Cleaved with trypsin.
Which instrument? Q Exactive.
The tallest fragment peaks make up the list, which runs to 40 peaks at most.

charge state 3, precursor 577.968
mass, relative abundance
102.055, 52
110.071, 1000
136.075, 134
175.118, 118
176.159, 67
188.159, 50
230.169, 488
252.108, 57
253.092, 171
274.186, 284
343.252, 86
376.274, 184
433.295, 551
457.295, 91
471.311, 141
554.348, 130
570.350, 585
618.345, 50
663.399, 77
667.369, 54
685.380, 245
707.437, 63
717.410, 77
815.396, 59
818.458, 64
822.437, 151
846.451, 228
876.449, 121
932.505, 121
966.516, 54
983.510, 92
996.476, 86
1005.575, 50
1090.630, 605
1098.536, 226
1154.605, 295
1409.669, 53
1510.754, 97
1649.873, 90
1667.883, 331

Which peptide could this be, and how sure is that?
{"[+229.1629]-LQM[+15.9949]YEHDHGK[+229.1629]": 0.99}

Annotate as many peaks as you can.
immonium H 110.071, y3 570.350, y2 433.295, cleaved tag 230.169, y4 685.380, b5-CH4SO 846.451, b7-CH4SO 1098.536, y1 376.274, internal-HD 253.092, y5 822.437, b2 471.311, immonium Y 136.075, b3-CH4SO 554.348, b6-CH4SO 983.510, b1 343.252, b4-CH4SO 717.410, y4-H2O 667.369, immonium E 102.055, b3 618.345